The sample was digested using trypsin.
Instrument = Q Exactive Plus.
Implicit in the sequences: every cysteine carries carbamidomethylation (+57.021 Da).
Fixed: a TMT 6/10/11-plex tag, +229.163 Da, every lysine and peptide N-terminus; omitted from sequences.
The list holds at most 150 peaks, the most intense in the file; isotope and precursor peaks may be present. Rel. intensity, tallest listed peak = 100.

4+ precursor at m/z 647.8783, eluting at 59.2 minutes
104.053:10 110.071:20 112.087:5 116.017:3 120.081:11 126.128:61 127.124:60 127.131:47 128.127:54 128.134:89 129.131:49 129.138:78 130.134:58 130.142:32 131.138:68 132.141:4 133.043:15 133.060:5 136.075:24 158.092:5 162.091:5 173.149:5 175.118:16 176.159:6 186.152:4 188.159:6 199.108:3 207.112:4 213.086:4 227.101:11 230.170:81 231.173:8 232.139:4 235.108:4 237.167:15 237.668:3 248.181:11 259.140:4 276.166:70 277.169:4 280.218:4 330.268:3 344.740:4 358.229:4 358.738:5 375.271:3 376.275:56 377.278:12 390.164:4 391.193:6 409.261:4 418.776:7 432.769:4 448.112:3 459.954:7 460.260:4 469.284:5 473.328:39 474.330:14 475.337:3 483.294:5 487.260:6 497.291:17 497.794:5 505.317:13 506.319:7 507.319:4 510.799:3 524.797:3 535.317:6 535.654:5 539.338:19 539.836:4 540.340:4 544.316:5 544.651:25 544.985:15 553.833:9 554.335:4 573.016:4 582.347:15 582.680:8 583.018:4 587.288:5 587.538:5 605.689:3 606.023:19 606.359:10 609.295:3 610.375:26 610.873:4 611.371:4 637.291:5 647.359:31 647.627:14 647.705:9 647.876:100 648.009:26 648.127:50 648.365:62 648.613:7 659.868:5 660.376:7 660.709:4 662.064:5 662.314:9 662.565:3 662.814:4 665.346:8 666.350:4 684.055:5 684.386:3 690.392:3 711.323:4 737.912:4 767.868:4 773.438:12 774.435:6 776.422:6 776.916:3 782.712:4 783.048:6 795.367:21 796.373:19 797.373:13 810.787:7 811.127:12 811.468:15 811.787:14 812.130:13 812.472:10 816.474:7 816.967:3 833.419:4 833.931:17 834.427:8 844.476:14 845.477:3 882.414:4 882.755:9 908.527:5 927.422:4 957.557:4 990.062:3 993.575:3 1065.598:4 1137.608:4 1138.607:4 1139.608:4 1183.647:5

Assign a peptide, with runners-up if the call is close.
KETACKPEIAYAYK
Probability correct: 99%

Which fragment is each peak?
reporter	126.13
reporter	127.12
reporter	127.13
reporter	128.13
reporter	128.13
reporter	129.13
reporter	129.14
reporter	130.13
reporter	130.14
reporter	131.14
reporter iso1	132.14
imm(C(cam))	133.04
imm(Y)	136.08
intact tag	230.17
intact tag iso1	231.17
b2²⁺	358.74
y1	376.28
y1 iso1	377.28
b3²⁺	409.26
b6³⁺	469.28
b5²⁺	524.80
y2	539.34
y2 iso1	540.34
b8³⁺	544.65
b8³⁺ iso1	544.99
b9³⁺	582.35
b9³⁺ iso1	582.68
b9³⁺ iso2	583.02
b10³⁺	606.02
b10³⁺ iso1	606.36
y3	610.38
parent⁴⁺	647.88
parent⁴⁺ iso1	648.13
b11³⁺	660.38
b11³⁺ iso1	660.71
b12³⁺	684.06
b12³⁺ iso1	684.39
y4	773.44
y4 iso1	774.44
b8²⁺	816.47
y5	844.48
y5 iso1	845.48
b10²⁺	908.53
y6	957.56
b11²⁺	990.06
y8	1183.65

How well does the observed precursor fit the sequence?
Error -0.6 ppm vs. calculated m/z 647.8787.

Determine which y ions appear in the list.
y1, y2, y3, y4, y5, y6 and y8.